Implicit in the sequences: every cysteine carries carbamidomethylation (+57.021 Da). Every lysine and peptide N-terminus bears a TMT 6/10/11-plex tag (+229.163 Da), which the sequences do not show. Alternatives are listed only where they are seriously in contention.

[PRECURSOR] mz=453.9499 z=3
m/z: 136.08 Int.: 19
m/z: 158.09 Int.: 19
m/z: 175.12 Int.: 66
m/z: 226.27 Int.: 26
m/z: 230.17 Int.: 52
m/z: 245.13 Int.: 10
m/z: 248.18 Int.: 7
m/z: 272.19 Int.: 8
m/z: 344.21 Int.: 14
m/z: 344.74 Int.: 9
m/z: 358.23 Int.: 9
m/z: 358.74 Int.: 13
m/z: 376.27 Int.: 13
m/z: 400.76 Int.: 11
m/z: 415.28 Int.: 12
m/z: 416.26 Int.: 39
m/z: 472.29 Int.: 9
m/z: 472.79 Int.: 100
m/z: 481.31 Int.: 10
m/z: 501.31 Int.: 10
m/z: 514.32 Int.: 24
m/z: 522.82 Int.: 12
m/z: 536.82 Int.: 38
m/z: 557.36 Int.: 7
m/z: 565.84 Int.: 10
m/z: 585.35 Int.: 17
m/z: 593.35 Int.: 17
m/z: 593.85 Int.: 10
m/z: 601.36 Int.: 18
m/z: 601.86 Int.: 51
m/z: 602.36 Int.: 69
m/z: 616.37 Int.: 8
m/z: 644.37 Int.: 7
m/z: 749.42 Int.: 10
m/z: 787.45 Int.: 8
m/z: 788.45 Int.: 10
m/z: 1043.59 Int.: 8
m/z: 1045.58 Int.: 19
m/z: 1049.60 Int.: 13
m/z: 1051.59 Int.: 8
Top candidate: EKLDQLR, toss-up; or EKLDQIR, toss-up
These differ only by I and L, which have the same mass.
Peak annotations, taking the likeliest candidate:
| m/z | ion |
|---|---|
| 158.09 | y1-17 |
| 175.12 | y1 |
| 230.17 | tag ion |
| 358.74 | b2^2 |
| 415.28 | b3^2 |
| 416.26 | y3 |
| 472.79 | b4^2 |
| 501.31 | y6^2 |
| 536.82 | b5^2 |
| 593.35 | b6^2 |
| 644.37 | y5 |

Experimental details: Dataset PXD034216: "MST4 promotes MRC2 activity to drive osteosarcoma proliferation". The sample material stems from Homo sapiens. Protease: trypsin. The fragmentation method was HCD, and the measurements were made on Orbitrap Fusion.